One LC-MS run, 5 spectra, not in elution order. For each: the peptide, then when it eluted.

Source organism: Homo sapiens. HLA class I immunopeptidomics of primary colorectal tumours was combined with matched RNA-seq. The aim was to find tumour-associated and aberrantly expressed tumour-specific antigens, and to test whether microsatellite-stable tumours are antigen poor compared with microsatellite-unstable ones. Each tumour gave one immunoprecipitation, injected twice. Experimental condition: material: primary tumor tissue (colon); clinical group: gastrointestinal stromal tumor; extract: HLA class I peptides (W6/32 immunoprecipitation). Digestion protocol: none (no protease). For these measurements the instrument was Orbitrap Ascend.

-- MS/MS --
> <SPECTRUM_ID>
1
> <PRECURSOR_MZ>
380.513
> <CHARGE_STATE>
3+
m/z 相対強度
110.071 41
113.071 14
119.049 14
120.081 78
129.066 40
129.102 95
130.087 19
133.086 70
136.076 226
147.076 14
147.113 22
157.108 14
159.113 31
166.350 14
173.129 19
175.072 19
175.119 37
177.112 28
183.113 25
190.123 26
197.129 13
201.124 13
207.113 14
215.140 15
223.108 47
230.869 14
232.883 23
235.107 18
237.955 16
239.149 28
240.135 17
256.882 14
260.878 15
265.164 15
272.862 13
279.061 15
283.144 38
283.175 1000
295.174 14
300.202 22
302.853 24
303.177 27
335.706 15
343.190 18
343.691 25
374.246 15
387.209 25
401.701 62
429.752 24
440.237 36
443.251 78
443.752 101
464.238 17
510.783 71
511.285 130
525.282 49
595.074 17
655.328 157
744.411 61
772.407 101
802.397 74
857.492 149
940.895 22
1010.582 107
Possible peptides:
1. SSYFSQHQR	high
Labelled peaks:
175.119 → y1+
303.177 → y2+
440.237 → y3+
655.328 → y5+
802.397 → y6+
401.701 → y6++
175.072 → b2+
157.108 → y1-H2O+
147.076 → a2+
110.071 → imm H
120.081 → imm F
136.076 → imm Y
Eluted at 26.6 min

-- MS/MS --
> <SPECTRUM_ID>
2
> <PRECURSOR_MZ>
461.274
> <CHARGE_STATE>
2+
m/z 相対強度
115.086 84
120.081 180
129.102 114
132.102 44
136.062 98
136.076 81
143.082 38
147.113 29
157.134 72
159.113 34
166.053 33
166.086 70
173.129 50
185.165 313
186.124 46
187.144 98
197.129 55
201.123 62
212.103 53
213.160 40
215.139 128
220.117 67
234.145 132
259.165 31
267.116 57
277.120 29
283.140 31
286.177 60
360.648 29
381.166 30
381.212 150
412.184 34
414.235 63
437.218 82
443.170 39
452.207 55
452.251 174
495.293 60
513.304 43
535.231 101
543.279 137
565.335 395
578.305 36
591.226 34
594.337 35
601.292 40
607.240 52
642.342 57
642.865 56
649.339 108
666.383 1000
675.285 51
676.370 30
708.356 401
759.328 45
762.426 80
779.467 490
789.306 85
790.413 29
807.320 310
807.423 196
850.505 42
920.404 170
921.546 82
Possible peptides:
1. AAITLAFSK	high
Labelled peaks:
147.113 → y1+
234.145 → y2+
381.212 → y3+
452.251 → y4+
565.335 → y5+
666.383 → y6+
779.467 → y7+
850.505 → y8+
143.082 → b2+
129.102 → y1-H2O+
115.086 → a2+
921.546 → precursor+
187.144 → internal IT-CO
197.129 → internal IT-H2O
215.139 → internal IT
286.177 → internal AIT
120.081 → imm F
Eluted at 71.2 min

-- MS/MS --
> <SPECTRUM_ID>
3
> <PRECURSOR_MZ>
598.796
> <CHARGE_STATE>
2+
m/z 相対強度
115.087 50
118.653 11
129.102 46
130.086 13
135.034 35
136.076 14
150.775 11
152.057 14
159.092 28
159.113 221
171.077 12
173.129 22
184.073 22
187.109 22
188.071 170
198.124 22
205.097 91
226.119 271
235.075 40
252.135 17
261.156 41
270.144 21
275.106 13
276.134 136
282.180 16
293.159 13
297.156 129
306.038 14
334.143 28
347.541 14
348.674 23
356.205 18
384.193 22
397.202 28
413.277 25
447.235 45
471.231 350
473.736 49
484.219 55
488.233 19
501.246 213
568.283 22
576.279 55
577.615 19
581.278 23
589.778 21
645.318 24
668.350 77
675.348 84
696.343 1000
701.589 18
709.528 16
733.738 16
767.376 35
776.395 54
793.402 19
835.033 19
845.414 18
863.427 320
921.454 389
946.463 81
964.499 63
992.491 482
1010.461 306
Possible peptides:
1. RQADPQPQAW	high
Labelled peaks:
205.097 → y1+
276.134 → y2+
501.246 → y4+
356.205 → b3+
471.231 → b4+
568.283 → b5+
696.343 → b6+
348.674 → b6++
793.402 → b7+
397.202 → b7++
921.454 → b8+
992.491 → b9+
484.219 → y4-NH3+
488.233 → b9-NH3++
668.350 → a6+
964.499 → a9+
198.124 → internal PQ-CO
226.119 → internal PQ
297.156 → internal PQA
159.092 → imm W
Eluted at 47.0 min

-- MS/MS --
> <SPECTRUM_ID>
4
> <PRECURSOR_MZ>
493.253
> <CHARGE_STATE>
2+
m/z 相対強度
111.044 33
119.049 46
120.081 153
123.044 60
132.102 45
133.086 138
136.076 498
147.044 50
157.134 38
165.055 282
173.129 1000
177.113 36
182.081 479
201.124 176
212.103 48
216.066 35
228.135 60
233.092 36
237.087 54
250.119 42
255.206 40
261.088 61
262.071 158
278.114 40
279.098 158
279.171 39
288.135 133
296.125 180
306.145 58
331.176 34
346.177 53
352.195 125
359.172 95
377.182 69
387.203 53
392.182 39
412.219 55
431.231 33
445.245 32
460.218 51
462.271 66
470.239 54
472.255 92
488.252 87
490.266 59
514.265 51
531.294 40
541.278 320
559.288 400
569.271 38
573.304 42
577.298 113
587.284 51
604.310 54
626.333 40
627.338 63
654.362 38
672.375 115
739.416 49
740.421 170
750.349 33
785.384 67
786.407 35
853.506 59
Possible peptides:
1. TVFGTALNY	high
Labelled peaks:
182.081 → y1+
296.125 → y2+
785.384 → y7+
201.124 → b2+
577.298 → b6+
278.114 → y2-H2O+
279.098 → y2-NH3+
392.182 → y3-NH3+
387.203 → b4-H2O+
488.252 → b5-H2O+
559.288 → b6-H2O+
672.375 → b7-H2O+
173.129 → a2+
228.135 → internal LN
288.135 → internal FGT-H2O
306.145 → internal FGT
377.182 → internal FGTA
120.081 → imm F
136.076 → imm Y
Eluted at 90.0 min

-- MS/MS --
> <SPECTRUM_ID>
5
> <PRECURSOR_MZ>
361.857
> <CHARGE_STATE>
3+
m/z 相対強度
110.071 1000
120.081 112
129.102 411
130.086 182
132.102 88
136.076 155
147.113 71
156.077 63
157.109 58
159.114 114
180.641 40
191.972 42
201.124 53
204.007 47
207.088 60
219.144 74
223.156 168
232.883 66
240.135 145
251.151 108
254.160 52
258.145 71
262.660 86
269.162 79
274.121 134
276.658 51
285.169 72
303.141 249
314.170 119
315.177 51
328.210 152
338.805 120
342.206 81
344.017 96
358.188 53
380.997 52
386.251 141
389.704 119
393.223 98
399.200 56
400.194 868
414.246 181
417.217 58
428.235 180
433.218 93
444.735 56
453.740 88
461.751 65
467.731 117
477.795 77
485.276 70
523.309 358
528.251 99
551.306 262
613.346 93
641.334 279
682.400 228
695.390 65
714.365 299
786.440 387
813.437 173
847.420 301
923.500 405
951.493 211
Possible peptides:
1. RQDQIHSSI	high
Labelled peaks:
132.102 → y1+
285.169 → b2+
400.194 → b3+
528.251 → b4+
641.334 → b5+
389.704 → b6++
433.218 → b7++
201.124 → y2-H2O+
847.420 → b7-H2O+
467.731 → b8-H2O++
613.346 → a5+
110.071 → imm H
Eluted at 26.4 min